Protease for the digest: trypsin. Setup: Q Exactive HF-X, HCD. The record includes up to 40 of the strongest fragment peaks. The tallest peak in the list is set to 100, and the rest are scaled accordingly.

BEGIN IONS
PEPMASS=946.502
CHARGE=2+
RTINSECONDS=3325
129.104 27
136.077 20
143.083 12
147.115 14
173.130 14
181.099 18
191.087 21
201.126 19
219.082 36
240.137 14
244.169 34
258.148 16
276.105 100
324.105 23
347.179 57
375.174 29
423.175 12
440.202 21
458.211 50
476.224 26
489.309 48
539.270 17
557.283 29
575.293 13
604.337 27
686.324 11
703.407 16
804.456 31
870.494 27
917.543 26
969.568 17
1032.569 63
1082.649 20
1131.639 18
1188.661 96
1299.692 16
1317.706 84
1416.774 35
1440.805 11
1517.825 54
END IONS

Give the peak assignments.
147.115 = y_1; 489.309 = y_5; 604.337 = y_6; 703.407 = y_7; 804.456 = y_8; 917.543 = y_9; 1032.569 = y_10; 1131.639 = y_11; 1188.661 = y_12; 1317.706 = y_13; 1416.774 = y_14; 1517.825 = y_15; 219.082 = b_2; 276.105 = b_3; 375.174 = b_4; 476.224 = b_5; 575.293 = b_6; 129.104 = y_1-H2O; 1299.692 = y_13-H2O; 458.211 = b_5-H2O; 557.283 = b_6-H2O; 686.324 = b_7-H2O; 191.087 = a_2; 347.179 = a_4; 173.130 = int. VT-CO; 201.126 = int. VT; 240.137 = int. GVT-H2O; 258.148 = int. GVT

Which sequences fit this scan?
SMGVTVEGVDLTVDGTAIK - firm

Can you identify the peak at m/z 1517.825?
At m/z 1517.825: y_15, corresponding to the last 15 residues (TVEGVDLTVDGTAIK), charge 1+.

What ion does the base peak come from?
The annotation at m/z 276.105 is b_3, which stands for the first 3 residues (SMG), charge 1+.